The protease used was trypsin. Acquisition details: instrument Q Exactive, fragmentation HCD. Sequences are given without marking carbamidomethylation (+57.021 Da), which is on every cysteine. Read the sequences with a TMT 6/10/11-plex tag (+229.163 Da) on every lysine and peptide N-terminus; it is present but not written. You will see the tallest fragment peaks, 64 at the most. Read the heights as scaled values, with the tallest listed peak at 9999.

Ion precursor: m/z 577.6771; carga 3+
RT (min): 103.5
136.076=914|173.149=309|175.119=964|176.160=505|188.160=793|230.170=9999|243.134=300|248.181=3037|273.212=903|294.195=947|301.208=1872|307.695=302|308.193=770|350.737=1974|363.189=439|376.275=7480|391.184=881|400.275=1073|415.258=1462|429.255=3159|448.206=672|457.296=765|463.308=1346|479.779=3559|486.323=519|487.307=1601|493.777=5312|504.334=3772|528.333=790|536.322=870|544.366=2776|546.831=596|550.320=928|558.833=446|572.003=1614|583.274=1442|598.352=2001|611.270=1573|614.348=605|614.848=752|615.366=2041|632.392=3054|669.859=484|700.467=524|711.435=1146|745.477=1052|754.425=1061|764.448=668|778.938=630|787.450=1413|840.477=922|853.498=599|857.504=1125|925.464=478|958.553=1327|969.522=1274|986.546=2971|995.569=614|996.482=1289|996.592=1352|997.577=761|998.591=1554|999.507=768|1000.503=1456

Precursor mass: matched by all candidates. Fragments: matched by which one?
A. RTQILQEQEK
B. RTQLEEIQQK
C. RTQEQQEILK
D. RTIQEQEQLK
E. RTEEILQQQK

B; RTQLEEIQQK. b and y ions with a match: 4 for A, 11 for B, 4 for C, 3 for D and 5 for E.

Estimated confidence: high, 99%
Peaks accounted for:
| m/z | ion |
|---|---|
| 230.170 | intact tag |
| 243.134 | internal LE |
| 308.193 | b3²⁺ |
| 376.275 | y1 |
| 429.255 | b5²⁺ |
| 486.323 | y2-H2O |
| 487.307 | y2-NH3 |
| 493.777 | b6²⁺ |
| 504.334 | y2 |
| 550.320 | b7²⁺ |
| 572.003 | p-NH3³⁺ |
| 598.352 | b3-NH3 |
| 614.348 | b8²⁺ |
| 614.848 | b8²⁺ M+1 |
| 632.392 | y3 |
| 669.859 | b9-NH3²⁺ |
| 711.435 | b4-NH3 |
| 745.477 | y4 |
| 840.477 | b5-NH3 |
| 857.504 | b5 |
| 958.553 | a6 |
| 969.522 | b6-NH3 |
| 986.546 | b6 |